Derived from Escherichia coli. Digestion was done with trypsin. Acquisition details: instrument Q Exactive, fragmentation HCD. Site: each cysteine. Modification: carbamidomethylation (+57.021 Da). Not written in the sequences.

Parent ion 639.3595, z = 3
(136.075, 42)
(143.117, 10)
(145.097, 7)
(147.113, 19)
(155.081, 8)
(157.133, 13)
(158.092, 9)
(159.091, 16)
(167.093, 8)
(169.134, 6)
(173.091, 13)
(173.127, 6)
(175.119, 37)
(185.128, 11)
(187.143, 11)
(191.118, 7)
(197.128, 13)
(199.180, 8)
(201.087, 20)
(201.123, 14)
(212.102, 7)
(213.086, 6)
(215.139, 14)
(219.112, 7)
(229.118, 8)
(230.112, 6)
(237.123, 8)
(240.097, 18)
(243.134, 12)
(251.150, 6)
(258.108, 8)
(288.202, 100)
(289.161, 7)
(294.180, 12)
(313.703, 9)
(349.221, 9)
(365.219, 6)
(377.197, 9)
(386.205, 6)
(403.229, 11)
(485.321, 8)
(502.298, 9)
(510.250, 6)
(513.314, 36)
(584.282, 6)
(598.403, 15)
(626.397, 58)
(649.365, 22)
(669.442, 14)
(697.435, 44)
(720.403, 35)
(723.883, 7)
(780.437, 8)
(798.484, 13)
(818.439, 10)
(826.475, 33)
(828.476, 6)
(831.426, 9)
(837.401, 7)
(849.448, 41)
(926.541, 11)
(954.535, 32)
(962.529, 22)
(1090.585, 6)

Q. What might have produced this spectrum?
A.
* RAATILAEQLEAFVDLR (prob. 99%)

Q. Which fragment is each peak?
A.
- y2+, 288.202
- b6+, 626.397
- b7+, 697.435
- y7+, 849.448
- y1+, 175.119
- b5+, 513.314
- y6+, 720.403
- b8+, 826.475
- b9+, 954.535
- y8+, 962.529
- y5+, 649.365
- int(AE), 201.087
- int(EQ-H2O), 240.097
- a6+, 598.403
- int(DL-CO), 201.123
- a7+, 669.442
- int(TI), 215.139
- int(AT), 173.091
- int(LA-CO), 157.133
- int(TI-H2O), 197.128
- a8+, 798.484
- int(LE), 243.134
- a9+, 926.541
- y3+, 403.229
- int(LA), 185.128
- int(TI-CO), 187.143
- b7++, 349.221
- y1-NH3+, 158.092
- y4+, 502.298
- b6++, 313.703
- a5+, 485.321
- int(DL), 229.118
- int(EQ), 258.108
- int(AT-H2O), 155.081
- int(AT-CO), 145.097
- int(AF-CO), 191.118
- int(AF), 219.112
- y9+, 1090.585
- y3-NH3+, 386.205
- int(EQ-CO), 230.112

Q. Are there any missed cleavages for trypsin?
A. It contains 1, located after R1.

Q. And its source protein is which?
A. DNA-directed RNA polymerase subunit alpha (rpoA, P0A7Z6), residues 219 to 235.

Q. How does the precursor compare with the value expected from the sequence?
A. Error +2.1 ppm vs. calculated m/z 639.3582.